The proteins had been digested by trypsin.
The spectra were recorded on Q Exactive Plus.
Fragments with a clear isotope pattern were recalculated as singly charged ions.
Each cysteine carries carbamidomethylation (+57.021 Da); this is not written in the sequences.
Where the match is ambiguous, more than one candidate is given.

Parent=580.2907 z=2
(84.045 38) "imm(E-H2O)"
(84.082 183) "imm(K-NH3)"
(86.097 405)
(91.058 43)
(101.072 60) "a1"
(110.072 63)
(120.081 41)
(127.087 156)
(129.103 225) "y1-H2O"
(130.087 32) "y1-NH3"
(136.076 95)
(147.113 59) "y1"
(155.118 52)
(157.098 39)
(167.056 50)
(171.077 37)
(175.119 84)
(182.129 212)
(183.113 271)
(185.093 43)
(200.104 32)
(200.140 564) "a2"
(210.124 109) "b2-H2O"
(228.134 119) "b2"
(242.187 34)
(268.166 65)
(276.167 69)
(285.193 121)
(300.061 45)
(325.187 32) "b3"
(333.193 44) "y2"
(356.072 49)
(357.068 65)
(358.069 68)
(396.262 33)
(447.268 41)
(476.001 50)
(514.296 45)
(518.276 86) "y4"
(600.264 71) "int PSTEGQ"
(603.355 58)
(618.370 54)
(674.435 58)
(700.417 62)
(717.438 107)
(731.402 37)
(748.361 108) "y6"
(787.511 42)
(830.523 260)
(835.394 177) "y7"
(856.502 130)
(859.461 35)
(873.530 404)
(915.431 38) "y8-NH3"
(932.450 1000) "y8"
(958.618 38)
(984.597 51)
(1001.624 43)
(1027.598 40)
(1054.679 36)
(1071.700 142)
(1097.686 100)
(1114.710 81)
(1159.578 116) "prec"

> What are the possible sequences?
QVPSTEGQWK (confidence 99%)

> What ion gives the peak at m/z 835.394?
Ion: y7. m/z: 835.394. Corresponds to the last 7 residues (STEGQWK), charge 1+.

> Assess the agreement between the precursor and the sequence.
A theoretical m/z of 580.2907 puts the error at -0.1 ppm.